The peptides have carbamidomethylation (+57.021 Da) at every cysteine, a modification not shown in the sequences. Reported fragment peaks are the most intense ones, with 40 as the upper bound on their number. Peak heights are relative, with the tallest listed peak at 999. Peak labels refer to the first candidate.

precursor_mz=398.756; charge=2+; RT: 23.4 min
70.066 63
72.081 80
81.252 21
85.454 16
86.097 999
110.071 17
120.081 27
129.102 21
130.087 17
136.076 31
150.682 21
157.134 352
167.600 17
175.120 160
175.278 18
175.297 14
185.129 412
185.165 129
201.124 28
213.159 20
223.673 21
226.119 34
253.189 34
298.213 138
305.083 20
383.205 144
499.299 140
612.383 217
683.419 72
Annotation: 70.066 imm. P; 72.081 imm. V; 86.097 imm. L/I; 157.134 a2; 175.120 y1; 185.129 b2; 185.165 internal LV-CO; 213.159 internal LV; 226.119 internal PQ; 298.213 b3; 383.205 y3-NH3; 499.299 y4; 612.383 y5; 683.419 y6
Potential peptides:
* LALVPQR: 90%
Modifications: none
Molecular formula: C36H65N11O9
Theoretical neutral mass: 795.4967 Da
Share of listed intensity explained: 90%
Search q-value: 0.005
Protein match: Uncharacterized protein (SMACR_06753, A0A8S8ZNJ7)
Residues whose order the peaks leave open: V4-Q6

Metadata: This sample is of Sordaria macrospora origin. Enzyme: trypsin. Tandem mass spectra were obtained on Q Exactive HF by means of HCD fragmentation.